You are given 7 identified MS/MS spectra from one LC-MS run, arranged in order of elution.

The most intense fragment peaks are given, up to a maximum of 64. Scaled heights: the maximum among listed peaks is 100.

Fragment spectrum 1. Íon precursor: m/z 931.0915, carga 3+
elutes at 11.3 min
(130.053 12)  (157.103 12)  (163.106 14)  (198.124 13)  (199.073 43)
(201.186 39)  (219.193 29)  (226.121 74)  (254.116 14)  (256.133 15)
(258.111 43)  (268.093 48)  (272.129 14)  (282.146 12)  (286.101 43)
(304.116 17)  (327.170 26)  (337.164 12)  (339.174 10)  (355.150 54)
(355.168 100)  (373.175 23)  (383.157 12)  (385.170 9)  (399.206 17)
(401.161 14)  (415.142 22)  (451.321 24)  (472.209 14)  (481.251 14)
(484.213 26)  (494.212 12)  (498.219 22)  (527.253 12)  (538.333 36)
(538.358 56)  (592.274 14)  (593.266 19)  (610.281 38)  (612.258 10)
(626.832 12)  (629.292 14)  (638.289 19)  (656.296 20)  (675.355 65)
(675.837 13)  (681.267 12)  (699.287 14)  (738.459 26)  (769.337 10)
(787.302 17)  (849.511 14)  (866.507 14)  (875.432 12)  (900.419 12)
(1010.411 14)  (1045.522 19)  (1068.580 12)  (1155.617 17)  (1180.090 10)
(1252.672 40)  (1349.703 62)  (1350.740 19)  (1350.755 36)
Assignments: 451.321 y1 +K[+304.2054], 538.358 y2 +S, 738.459 y4 +SI, 1068.580 y7 +SDQ, 1155.617 y8 +S, 1252.672 y9 +P, 626.832 y9^2+, 1349.703 y10 +P, 675.355 y10^2+, 875.432 y14^2+, 1180.090 y20^2+, 304.116 b3 +[+42.0106]-SSS, 787.302 b7, 849.511 y5-17, 199.073 b2-18, 286.101 b3-18, 415.142 b4-18, 282.146 int. PPS, 385.170 int. EPSA, 498.219 int. PSSEP, 610.281 int. PQEPSA, 612.258 int. PPSSDQ
Peptide candidates:
  [+42.0106]-SSSEPQEPSAPSSEPPSSDQSISK[+304.2054] (prob. 0.90)
Elemental formula: C108[13C]7H183N30[15N]O49
Intensity explained: 38%
Cleavages seen: 11 of 23
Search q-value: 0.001

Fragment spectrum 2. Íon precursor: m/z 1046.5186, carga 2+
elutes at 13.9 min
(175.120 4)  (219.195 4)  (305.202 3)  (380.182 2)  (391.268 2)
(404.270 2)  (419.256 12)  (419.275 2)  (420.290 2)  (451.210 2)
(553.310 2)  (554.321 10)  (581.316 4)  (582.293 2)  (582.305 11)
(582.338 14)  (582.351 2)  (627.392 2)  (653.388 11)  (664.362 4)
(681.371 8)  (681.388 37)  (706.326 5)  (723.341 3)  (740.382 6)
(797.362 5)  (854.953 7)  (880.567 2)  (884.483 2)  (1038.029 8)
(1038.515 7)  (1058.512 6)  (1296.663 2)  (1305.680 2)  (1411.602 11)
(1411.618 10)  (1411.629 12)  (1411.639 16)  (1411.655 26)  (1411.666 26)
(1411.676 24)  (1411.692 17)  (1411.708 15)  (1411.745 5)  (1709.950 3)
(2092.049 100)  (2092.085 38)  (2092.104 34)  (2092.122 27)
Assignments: 175.120 y1 +R, 740.382 y7, 1058.512 y10 +NFG, 1411.676 y13 +PQQ, 419.256 b1 +[+304.2054]-N, 681.388 b3 +YV, 723.341 y7-17, 664.362 b3-17, 391.268 a1, 554.321 a2, 653.388 a3, 1038.029 parent-17^2+, 2092.049 parent
Peptide candidates:
  [+304.2054]-NYVPQQNFGPPGQGER (prob. 0.90)
Elemental formula: C85[13C]7H138N27[15N]O28
Intensity explained: 41%
Cleavages seen: 5 of 15
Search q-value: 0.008

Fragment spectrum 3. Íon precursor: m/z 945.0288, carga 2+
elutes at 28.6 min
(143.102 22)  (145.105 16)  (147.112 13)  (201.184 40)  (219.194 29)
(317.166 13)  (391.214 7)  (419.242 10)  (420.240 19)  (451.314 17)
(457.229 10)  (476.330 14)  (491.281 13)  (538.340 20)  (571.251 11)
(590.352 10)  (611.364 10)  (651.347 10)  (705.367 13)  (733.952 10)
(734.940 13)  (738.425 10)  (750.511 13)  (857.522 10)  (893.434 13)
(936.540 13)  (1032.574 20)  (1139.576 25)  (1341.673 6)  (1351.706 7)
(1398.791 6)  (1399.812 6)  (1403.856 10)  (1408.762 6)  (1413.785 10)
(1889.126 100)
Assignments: 451.314 y1 +K[+304.2054], 538.340 y2 +S, 750.511 y4 +LV, 1398.791 y10, 420.240 b1 +[+304.2054]-D, 491.281 b2 +A, 590.352 b3 +V, 705.367 b4 +D, 893.434 b6 +TS, 1139.576 b8 +FV, 1351.706 b10 +LV, 936.540 parent-17^2+
Peptide candidates:
  [+304.2054]-DAVDTSFVLVSK[+304.2054] (prob. 0.99)
Elemental formula: C71[13C]14H141N19[15N]2O26
Intensity explained: 29%
Cleavages seen: 8 of 11
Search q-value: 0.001

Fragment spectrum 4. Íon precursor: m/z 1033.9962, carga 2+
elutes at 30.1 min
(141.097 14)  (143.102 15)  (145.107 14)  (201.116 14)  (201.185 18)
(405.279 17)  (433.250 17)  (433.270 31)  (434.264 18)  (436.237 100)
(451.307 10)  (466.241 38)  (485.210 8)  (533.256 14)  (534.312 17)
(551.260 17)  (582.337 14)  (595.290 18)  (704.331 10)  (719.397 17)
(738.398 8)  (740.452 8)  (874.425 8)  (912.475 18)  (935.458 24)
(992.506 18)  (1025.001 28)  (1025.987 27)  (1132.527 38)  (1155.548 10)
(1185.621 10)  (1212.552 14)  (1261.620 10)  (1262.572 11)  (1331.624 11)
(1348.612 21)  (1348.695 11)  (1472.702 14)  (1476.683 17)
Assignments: 466.241 y4, 595.290 y5 +E, 912.475 y8 +GFI, 1132.527 y10 +GY, 1348.612 y12 +SE, 1476.683 y13 +Q, 433.270 b1 +[+304.2054]-Q, 534.312 b2 +T, 719.397 b4 +GQ, 935.458 b6 +SE, 992.506 b7 +G, 1155.548 b8 +Y, 405.279 a1, 1025.001 parent-18^2+
Peptide candidates:
  [+304.2054]-QTGQSEGYGFIEFGSR (prob. 0.99)
Elemental formula: C84[13C]7H135N24[15N]O30
Intensity explained: 43%
Cleavages seen: 9 of 15
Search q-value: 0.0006

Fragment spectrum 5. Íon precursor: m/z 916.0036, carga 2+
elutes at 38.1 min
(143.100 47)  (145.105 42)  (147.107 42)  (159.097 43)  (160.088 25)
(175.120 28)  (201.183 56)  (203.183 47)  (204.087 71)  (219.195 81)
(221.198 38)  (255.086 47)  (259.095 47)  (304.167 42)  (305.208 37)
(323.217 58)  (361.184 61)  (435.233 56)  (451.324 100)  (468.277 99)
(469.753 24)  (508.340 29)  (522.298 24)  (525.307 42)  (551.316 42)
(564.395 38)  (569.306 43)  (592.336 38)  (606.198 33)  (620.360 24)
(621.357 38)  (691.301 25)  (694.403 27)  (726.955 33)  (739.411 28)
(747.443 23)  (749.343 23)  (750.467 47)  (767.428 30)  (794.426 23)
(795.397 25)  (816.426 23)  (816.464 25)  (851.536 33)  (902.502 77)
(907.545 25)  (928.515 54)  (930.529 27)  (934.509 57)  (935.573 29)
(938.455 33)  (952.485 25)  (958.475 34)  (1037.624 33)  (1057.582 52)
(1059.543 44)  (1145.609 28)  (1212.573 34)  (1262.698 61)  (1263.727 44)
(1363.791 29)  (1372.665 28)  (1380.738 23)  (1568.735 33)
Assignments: 451.324 y1 +K[+304.2054], 564.395 y2 +L, 750.467 y3 +W, 851.536 y4 +T, 1037.624 y5 +W, 1262.698 y7 +PQ, 1363.791 y8 +T, 468.277 b1 +[+304.2054]-Y, 794.426 b4 +TPQ, 1380.738 b8, 551.316 b2-18
Peptide candidates:
  [+304.2054]-YTPQWTWLK[+304.2054] (prob. 0.99)
Elemental formula: C75[13C]14H131N19[15N]2O20
Intensity explained: 21%
Cleavages seen: 7 of 8
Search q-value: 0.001

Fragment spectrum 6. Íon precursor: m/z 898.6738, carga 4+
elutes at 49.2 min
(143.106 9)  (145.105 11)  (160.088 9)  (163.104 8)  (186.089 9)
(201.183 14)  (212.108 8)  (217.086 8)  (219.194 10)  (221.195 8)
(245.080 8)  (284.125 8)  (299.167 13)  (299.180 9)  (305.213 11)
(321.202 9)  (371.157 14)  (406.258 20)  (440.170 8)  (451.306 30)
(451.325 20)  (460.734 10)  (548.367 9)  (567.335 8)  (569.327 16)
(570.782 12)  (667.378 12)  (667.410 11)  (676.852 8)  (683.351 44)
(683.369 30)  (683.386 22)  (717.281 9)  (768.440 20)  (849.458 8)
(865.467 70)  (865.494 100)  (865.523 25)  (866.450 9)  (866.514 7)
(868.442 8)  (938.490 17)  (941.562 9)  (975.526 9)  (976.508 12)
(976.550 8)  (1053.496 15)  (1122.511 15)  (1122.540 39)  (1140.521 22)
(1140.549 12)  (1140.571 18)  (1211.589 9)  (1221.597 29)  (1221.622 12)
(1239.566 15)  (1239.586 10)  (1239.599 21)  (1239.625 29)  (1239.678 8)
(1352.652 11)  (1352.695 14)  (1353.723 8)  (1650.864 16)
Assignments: 451.325 y1 +K[+304.2054], 768.440 y4 +TTD, 865.494 y5 +P, 406.258 b1 +[+304.2054]-T, 569.327 b2 +Y, 683.369 b3 +N, 938.490 b6 +PSA, 1053.496 b7 +D, 1140.549 b8 +S, 1239.625 b9 +V, 1352.695 b10 +I, 1650.864 b13 +GQL, 975.526 y6-18, 976.508 y6-17, 1122.540 b8-18, 1221.597 b9-18, 371.157 int. PSAD, 305.213 whole tag
Peptide candidates:
  [+304.2054]-TYNPSADSVIGQLASAMDEDTQQPTTDK[+304.2054] (prob. 0.90)
Elemental formula: C137[13C]14H243N39[15N]2O57S
Intensity explained: 41%
Cleavages seen: 12 of 27
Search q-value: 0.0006

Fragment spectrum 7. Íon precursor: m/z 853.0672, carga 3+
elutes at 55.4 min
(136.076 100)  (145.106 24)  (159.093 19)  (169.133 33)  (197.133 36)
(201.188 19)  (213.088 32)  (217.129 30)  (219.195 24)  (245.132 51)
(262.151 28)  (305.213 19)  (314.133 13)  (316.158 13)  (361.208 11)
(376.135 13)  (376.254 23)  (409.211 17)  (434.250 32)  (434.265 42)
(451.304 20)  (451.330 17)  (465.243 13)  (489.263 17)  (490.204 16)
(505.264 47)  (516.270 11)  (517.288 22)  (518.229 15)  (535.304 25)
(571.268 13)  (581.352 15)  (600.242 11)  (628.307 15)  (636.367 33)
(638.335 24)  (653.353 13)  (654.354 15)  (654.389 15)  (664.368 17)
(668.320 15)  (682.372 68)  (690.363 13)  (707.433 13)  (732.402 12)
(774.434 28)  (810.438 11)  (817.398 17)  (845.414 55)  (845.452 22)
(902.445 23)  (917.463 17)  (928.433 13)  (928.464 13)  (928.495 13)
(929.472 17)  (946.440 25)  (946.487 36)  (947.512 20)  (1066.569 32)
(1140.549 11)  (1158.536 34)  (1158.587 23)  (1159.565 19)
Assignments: 505.264 y4, 668.320 y5 +Y, 434.250 b1 +[+304.2054]-E, 535.304 b2 +T, 682.372 b3 +F, 946.487 b5 +YT, 517.288 b2-18, 664.368 b3-18, 928.464 b5-18, 1140.549 b7-18, 654.389 a3, 314.133 int. TPD, 136.076 imm Y, 305.213 whole tag
Peptide candidates:
  [+304.2054]-ETFYTPDPVVGYTDYPFLE (prob. 0.90)
Elemental formula: C115[13C]7H169N22[15N]O37
Intensity explained: 29%
Cleavages seen: 6 of 18
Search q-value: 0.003

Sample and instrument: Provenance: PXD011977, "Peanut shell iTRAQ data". Sample: Arachis hypogaea. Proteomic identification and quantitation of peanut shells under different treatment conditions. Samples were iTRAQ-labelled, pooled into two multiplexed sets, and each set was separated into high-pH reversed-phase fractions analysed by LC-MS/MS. The sample: run type: fraction series; material: shell; extract: high-pH reversed-phase peptide fraction; itraq channels: mixed treatment conditions. The protein sample was treated with trypsin for digestion. Instrument = TripleTOF 5600.